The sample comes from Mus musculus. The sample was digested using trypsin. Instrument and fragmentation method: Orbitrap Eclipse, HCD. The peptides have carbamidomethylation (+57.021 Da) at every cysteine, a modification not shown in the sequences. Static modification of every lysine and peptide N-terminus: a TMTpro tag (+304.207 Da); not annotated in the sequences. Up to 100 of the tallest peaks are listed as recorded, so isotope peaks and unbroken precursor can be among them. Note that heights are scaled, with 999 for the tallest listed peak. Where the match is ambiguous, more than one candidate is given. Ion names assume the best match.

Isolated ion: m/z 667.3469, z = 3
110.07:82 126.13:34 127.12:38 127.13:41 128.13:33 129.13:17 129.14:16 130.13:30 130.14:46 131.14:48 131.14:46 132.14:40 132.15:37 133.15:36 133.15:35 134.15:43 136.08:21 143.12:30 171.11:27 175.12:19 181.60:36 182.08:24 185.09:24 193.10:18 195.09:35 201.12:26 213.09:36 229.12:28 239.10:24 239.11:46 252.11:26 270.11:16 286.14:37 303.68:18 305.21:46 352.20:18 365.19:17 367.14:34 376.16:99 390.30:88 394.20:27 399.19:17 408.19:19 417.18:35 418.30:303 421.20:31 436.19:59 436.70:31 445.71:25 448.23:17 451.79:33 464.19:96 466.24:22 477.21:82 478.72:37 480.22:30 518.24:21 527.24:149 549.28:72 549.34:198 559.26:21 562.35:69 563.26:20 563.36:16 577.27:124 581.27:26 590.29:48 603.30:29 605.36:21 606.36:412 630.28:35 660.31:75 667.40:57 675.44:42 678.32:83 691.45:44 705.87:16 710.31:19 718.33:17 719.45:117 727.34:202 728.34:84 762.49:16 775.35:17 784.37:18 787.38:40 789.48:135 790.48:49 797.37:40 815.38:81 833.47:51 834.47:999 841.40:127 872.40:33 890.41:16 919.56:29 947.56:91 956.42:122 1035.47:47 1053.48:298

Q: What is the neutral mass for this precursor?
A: First m/z − 1.00728, then × 3: 1999.019 Da.

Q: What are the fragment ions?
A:
110.07  imm H
126.13  reporter
127.12  reporter
127.13  reporter
128.13  reporter
129.13  reporter
129.14  reporter
130.13  reporter
130.14  reporter
131.14  reporter
131.14  reporter
132.14  reporter
132.15  reporter
133.15  reporter
133.15  reporter
134.15  reporter
136.08  imm Y
143.12  internal GL-CO
171.11  internal GL
182.08  y1
185.09  internal PD-CO
195.09  internal GH
201.12  internal LD-CO
213.09  internal PD
229.12  internal LD
239.10  y2
239.11  internal TH
252.11  internal GGH
270.11  internal PDG
286.14  internal GLD
305.21  intact tag
352.20  internal HLT
365.19  internal GGHL
367.14  internal DGGH
376.16  y3
390.30  a1
417.18  internal MGLD
418.30  b1
421.20  y8++
464.19  internal PDGGH
477.21  y4
478.72  y9++
518.24  y10-H2O++
527.24  y10++
549.34  b2
577.27  internal PDGGHL
590.29  y5
606.36  b3
691.45  a4
705.87  b11++
719.45  b4
784.37  y7
834.47  b5
841.40  y8
919.56  a6
947.56  b6
956.42  y9
1035.47  y10-H2O
1053.48  y10

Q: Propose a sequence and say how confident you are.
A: IMGLDLPDGGHLTHGY - very strong, 99%

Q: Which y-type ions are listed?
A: y1, y2, y3, y4, y5, y7, y8, y9 and y10.

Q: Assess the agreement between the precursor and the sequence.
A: Computed m/z 667.3459, giving +1.5 ppm error.

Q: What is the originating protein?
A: Serine hydroxymethyltransferase, mitochondrial (Shmt2, Q9CZN7), residues 161 to 176.